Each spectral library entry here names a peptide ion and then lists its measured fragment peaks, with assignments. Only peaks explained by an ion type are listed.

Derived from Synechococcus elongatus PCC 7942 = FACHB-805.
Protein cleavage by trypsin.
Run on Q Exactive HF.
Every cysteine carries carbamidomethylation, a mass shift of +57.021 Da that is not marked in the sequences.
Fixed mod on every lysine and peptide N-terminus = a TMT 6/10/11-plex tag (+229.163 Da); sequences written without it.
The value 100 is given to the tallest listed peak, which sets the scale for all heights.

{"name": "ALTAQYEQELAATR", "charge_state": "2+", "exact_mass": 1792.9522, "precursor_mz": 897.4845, "mass": [136.076, 158.093, 175.119, 230.170, 258.109, 259.140, 273.212, 301.207, 386.296, 414.291, 418.241, 515.339, 531.325, 586.376, 714.435, 788.426, 877.498, 1006.541, 1080.530, 1263.641, 1264.645, 1279.628, 1280.631, 1380.676, 1381.680, 1493.759], "ab": [21, 11, 47, 100, 12, 8, 32, 67, 13, 32, 7, 23, 18, 17, 33, 13, 11, 15, 9, 7, 9, 10, 14, 11, 18, 8], "label": ["Imm-Y", "y1-NH3", "y1", "whole tag", "int(EQ)", "y2-NH3", "a1", "b1", "a2", "b2", "y4", "b3", "y5", "b4", "b5", "y7", "b6", "b7", "y9", "b9", "b9 isotope", "y11", "y11 isotope", "y12", "y12 isotope", "y13"]}
Est. probability: 0.99

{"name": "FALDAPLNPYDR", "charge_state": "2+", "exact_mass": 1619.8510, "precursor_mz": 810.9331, "mass": [112.087, 120.081, 136.076, 158.093, 175.119, 183.149, 211.144, 230.170, 233.129, 261.124, 273.119, 325.187, 349.244, 376.150, 377.239, 420.281, 448.276, 533.236, 550.262, 561.360, 647.278, 676.387, 747.424, 844.476, 874.442, 945.479, 1060.503, 1071.605, 1244.627], "ab": [7, 8, 7, 11, 81, 7, 7, 100, 13, 6, 6, 16, 22, 9, 38, 11, 32, 18, 17, 12, 8, 67, 34, 6, 12, 59, 7, 7, 7], "label": ["Imm-R-NH3", "Imm-F", "Imm-Y", "y1-NH3", "y1", "int(PL-CO)", "int(PL)", "whole tag", "int(PY-CO)", "int(PY)", "y2-NH3", "int(PLN)", "a1", "int(PYD)", "b1", "a2", "b2", "y4-NH3", "y4", "b3", "y5-NH3", "b4", "b5", "b6", "y7", "y8", "y9", "b8", "y11"]}
Est. probability: 0.99

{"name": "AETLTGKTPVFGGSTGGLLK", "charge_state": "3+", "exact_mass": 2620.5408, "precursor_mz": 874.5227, "mass": [120.081, 169.134, 197.129, 230.170, 273.212, 301.207, 376.276, 402.255, 430.250, 489.360, 531.298, 580.358, 630.882, 644.382, 659.465, 716.487, 728.942, 745.430, 802.483, 817.535, 904.567, 961.589, 1010.560, 1018.609, 1165.678, 1361.801], "ab": [6, 6, 6, 100, 10, 15, 49, 7, 22, 20, 16, 18, 26, 14, 8, 15, 19, 10, 7, 9, 6, 9, 7, 20, 20, 21], "label": ["Imm-F", "int(PV-CO)", "int(PV)", "whole tag", "a1", "b1", "y1", "a2", "b2", "y2", "b3", "b7^2+", "b8^2+", "b4", "y4", "y5", "b10^2+", "b5", "b11^2+", "y6", "y7", "y8", "b17^2+", "y9", "y10", "y12"]}
Est. probability: 0.99